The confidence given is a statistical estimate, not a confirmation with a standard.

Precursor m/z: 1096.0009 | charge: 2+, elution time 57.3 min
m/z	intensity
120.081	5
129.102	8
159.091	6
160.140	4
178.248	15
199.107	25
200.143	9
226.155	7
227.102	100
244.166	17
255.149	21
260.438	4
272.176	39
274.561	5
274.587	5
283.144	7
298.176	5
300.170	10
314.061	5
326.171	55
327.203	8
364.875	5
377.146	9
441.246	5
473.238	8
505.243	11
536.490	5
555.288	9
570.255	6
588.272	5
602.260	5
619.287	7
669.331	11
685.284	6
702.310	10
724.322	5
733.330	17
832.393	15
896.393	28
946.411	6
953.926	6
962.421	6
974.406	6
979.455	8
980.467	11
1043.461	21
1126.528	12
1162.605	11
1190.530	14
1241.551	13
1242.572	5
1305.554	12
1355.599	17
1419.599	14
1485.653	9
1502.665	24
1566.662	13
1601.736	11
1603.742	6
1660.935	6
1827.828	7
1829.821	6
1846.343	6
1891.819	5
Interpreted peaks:
326.171 → internal-PEV
272.176 → a2
896.393 → y7
1502.665 → y12-CH4SO
1043.461 → y8
733.330 → y6
244.166 → y2
1355.599 → y11-CH4SO
832.393 → y7-CH4SO
1419.599 → y11
1190.530 → y9
1241.551 → y10-CH4SO
1566.662 → y12
1126.528 → y9-CH4SO
1305.554 → y10
669.331 → y6-CH4SO
505.243 → y4
1601.736 → y13-CH4SO
702.310 → internal-PEVFND
300.170 → b2
555.288 → y5-CH4SO
377.146 → internal-FND
473.238 → internal-PEVF
327.203 → y3-CH4SO
129.102 → y1-H2O
619.287 → y5
1827.828 → y15-CH4SO
226.155 → y2-H2O
159.091 → imm(W)
946.411 → y15++
1891.819 → y15
441.246 → y4-CH4SO
602.260 → y5-NH3
120.081 → imm(F)
Ranking:
* WLPEVFNDFFYNNNM(ox)PK | 99%
PTMs: oxidation on M15; Explained intensity: 59%; Cleavages seen: 11 of 16; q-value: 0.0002; Neutral mass: 2189.987 Da; Peptide ends: one end was not made by the enzyme; Stretches of unproven order: W1-L2, P3-V5, N14-M15, P16-K17

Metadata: The origin of the sample is Prevotella intermedia ATCC 25611 = DSM 20706. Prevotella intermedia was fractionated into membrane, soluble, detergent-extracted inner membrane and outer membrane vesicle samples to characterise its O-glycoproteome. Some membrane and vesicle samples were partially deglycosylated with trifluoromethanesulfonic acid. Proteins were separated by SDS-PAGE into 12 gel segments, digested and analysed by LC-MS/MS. The sample: strain: ATCC 25611. The protease used was trypsin. Acquisition was done on Orbitrap Fusion Lumos.